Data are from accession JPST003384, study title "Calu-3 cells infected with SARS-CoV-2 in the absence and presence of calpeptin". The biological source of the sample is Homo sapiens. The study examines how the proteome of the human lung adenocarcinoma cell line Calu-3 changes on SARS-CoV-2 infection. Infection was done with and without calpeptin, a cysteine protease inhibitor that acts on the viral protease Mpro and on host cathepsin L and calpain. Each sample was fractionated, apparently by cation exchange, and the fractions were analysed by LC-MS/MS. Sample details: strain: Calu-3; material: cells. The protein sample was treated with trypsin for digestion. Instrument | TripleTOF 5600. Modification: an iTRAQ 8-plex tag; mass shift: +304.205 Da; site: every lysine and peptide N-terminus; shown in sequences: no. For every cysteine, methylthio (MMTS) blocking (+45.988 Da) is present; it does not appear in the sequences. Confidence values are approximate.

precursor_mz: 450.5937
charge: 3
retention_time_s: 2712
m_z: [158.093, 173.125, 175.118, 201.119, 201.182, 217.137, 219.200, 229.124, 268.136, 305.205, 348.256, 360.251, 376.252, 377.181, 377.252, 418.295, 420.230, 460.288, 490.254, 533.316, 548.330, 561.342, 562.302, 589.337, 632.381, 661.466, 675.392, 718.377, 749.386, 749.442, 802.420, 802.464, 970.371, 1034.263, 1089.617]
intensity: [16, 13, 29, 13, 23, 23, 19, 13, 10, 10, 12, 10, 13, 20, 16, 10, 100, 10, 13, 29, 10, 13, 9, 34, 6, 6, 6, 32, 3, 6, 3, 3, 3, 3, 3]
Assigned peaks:
mz,ion
175.118,y1
377.181,y3
490.254,y4
589.337,y5
718.377,y6
533.316,b2
632.381,b3
158.093,y1-NH3
Candidate peptides:
1. DIVEVLSDR - 98%
Modifications: only the fixed ones; Error: +6.5 ppm; Share of listed intensity explained: 33%; Cleavages seen: 6 of 8; Protein: UDP-glucuronosyltransferase 1A6 (UGT1A6, P19224); Protein's organism: Homo sapiens; Precursor neutral mass: 1348.759 Da; Residues the ladder does not order: D1-I2, S7-D8